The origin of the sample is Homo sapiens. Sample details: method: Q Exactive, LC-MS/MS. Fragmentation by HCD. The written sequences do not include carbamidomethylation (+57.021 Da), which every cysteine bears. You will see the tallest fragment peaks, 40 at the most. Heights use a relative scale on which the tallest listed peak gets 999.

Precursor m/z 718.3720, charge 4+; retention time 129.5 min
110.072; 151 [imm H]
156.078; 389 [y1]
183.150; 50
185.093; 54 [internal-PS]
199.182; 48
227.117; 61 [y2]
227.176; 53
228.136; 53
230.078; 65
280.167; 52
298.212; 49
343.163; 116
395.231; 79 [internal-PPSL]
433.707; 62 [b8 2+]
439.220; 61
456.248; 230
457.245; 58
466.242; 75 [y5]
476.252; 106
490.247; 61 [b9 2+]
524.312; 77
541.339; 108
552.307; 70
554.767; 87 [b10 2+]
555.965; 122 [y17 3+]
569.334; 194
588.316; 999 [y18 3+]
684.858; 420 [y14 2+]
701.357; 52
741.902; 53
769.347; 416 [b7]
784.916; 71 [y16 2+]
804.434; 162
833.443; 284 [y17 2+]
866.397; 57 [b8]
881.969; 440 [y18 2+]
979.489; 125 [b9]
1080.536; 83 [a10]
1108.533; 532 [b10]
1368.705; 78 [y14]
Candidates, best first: {"TSDRPPDPLEPPSLPAERPGPPTPAAAH": "90%"}
Modified residues: none
Calculated mass: 2869.4359 Da
Mass error: +8.0 ppm
Explained intensity: 74%
Cleavages seen: 10 of 27
Source protein: Mitochondrial antiviral-signaling protein (MAVS, Q7Z434)
Measured neutral mass: 2869.459 Da
Order not shown by the fragments: T1-D7, S13-L14, P15-T23, P24-A26